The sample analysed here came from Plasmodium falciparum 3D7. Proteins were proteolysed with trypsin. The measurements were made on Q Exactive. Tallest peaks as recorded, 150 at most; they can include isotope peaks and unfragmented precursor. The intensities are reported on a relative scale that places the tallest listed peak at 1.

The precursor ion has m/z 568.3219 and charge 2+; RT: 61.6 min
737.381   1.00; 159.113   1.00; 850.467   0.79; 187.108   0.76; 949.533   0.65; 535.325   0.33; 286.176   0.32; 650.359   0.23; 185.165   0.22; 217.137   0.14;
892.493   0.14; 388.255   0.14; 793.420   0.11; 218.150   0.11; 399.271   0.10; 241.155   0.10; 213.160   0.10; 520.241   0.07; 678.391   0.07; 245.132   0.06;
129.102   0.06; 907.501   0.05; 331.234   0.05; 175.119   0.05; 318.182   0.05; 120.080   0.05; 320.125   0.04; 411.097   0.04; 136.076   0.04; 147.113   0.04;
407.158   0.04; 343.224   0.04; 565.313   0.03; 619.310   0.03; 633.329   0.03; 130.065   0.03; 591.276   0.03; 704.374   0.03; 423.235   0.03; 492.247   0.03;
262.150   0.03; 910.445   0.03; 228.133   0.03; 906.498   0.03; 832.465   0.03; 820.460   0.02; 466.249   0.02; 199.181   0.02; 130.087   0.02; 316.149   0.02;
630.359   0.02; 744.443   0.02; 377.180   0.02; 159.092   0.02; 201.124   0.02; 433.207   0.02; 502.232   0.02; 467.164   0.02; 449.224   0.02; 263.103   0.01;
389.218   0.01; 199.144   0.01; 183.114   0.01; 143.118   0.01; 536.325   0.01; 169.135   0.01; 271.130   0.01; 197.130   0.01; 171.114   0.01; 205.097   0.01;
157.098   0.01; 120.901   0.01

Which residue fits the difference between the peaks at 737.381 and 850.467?
The observed gap, 113.086, agrees with the residue mass of leucine or isoleucine (L/I), 113.084.

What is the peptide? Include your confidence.
1. SVVLSDFGLAK (prob. 99%)

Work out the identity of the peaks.
- imm. F, 120.08
- y1-H2O+, 129.10
- y1-NH3+, 130.09
- internal GL-CO, 143.12
- y1+, 147.11
- a2+, 159.11
- internal GL, 171.11
- internal VL-CO, 185.17
- b2+, 187.11
- internal VV, 199.14
- y2-NH3+, 201.12
- internal FG, 205.10
- internal VL, 213.16
- y2+, 218.15
- internal DF, 263.10
- b3+, 286.18
- internal LSD, 316.15
- internal FGL, 318.18
- internal DFG, 320.13
- y3+, 331.23
- y4+, 388.26
- internal FGLA, 389.22
- internal SDFG, 407.16
- internal DFGL, 433.21
- y5+, 535.33
- y5+ 13C, 536.33
- y6-NH3+, 633.33
- y7+, 737.38
- y8+, 850.47
- y9+, 949.53

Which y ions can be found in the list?
y1, y2, y3, y4, y5, y7, y8 and y9.